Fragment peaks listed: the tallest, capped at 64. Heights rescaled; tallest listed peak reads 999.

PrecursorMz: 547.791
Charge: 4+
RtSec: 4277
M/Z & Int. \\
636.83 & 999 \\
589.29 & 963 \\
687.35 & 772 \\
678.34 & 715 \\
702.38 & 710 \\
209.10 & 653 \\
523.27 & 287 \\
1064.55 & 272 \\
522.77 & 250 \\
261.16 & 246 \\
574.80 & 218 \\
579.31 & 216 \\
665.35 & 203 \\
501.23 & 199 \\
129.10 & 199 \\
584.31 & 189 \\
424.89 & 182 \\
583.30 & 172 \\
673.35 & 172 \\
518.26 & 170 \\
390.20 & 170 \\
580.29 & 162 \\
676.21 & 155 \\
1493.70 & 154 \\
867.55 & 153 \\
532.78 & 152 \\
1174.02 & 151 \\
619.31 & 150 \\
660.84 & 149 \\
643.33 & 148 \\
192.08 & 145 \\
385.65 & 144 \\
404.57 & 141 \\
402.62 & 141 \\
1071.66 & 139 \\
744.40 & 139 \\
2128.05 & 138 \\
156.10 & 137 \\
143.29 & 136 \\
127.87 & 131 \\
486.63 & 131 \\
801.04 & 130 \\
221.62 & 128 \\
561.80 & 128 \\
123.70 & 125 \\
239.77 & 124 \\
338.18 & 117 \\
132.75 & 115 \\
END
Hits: {"AHHEQTRAILDTLLAQENK": "99%"}
Modifications: none | Formula: C93H154N30O31 | Cleavages seen: 10 of 18 | Taxon: Trichoplusia ni
Fragment assignments: 261.16 [y2] | 390.20 [y3] | 518.26 [y4] | 589.29 [y5] | 702.38 [y6] | 209.10 [b2] | 522.77 [b9++] | 579.31 [b10++] | 636.83 [b11++] | 424.89 [b11+++] | 687.35 [b12++] | 643.33 [b17+++] | 129.10 [y1-H2O] | 501.23 [y4-NH3] | 678.34 [b12-H2O++] | 523.27 [b9++ M+1]

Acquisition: Sample source (organism): Trichoplusia ni. Experimental condition: strain: High Five cells; material: purified recombinant human UBR4/KCMF1/CALM1 complex with copurified insect proteins; extract: HisTrap affinity and size-exclusion purification. The protein sample was treated with trypsin for digestion. The fragmentation method was HCD, and the measurements were made on Orbitrap Exploris 480.